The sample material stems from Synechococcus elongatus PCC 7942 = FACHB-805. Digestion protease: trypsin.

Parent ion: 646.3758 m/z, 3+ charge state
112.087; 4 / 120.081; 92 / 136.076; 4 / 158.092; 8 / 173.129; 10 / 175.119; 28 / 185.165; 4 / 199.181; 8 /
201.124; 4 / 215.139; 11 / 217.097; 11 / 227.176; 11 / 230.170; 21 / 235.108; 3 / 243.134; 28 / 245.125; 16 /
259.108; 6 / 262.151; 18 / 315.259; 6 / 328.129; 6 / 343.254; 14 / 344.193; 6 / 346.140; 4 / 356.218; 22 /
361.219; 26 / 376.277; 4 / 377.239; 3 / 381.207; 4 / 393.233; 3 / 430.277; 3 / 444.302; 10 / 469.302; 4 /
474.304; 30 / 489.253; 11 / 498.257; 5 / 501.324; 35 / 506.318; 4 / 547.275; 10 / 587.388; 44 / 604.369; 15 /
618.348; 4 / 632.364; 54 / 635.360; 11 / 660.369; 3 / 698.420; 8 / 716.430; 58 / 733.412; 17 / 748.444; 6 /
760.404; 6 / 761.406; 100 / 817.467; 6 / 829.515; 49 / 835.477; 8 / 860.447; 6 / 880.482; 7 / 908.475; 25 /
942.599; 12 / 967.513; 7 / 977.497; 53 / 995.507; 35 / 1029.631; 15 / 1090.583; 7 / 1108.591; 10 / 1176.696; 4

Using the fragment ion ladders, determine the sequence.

The precursor's neutral mass is 1936.106 Da, given m/z 646.3758 and charge 3+.

For the y series, read from the C-terminus and start from water plus a proton (19.018):
y1 175.119: +156.101 = R
y2 262.151: +87.032 = S
y3 361.219: +99.068 = V
y4 474.304: +113.085 = L/I
y5 587.388: +113.084 = L/I
y6 716.430: +129.042 = E
y7 829.515: +113.085 = L/I
y8 942.599: +113.084 = L/I
y9 1029.631: +87.032 = S
y10 1176.696: +147.065 = F
From the final y ion to the full peptide (MH+): 760.42 = unidentified residues

The b ions, taken from the N-terminus, build up from a proton (1.007):
b1 343.254: +342.247 = L/I with the terminal +229.16
b2 444.302: +101.048 = T
b3 501.324: +57.022 = G
b4 632.364: +131.040 = M
b5 761.406: +129.042 = E
b6 908.475: +147.069 = F
b7 995.507: +87.032 = S
b8 1108.591: +113.084 = L/I

The matched sequence, [+229.1629]-LTGMEFSLLELLVSR, has a theoretical mass of 1936.091 Da. Caveat: nothing in these steps tells L from I.

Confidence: very strong
Identified fragments: immonium R-NH3 112.09, immonium F 120.08, y1-NH3+ 158.09, internal SL-CO 173.13, y1+ 175.12, internal LL-CO 199.18, internal SL 201.12, internal LE-CO 215.14, internal FS-H2O 217.10, internal LL 227.18, whole tag 230.17, internal FS 235.11, internal LE 243.13, y2-NH3+ 245.13, y2+ 262.15, a1+ 315.26, b1+ 343.25, y3-NH3+ 344.19, internal LLE 356.22, y3+ 361.22, b2+ 444.30, internal LLEL 469.30, y4+ 474.30, b3+ 501.32, y9-H2O++ 506.32, y5+ 587.39, a4+ 604.37, b4+ 632.36, y6-H2O+ 698.42, y6+ 716.43, a5+ 733.41, b5+ 761.41, y7+ 829.52, a6+ 880.48, b6+ 908.48, y8+ 942.60, a7+ 967.51, b7-H2O+ 977.50, b7+ 995.51, y9+ 1029.63, b8-H2O+ 1090.58, b8+ 1108.59, y10+ 1176.70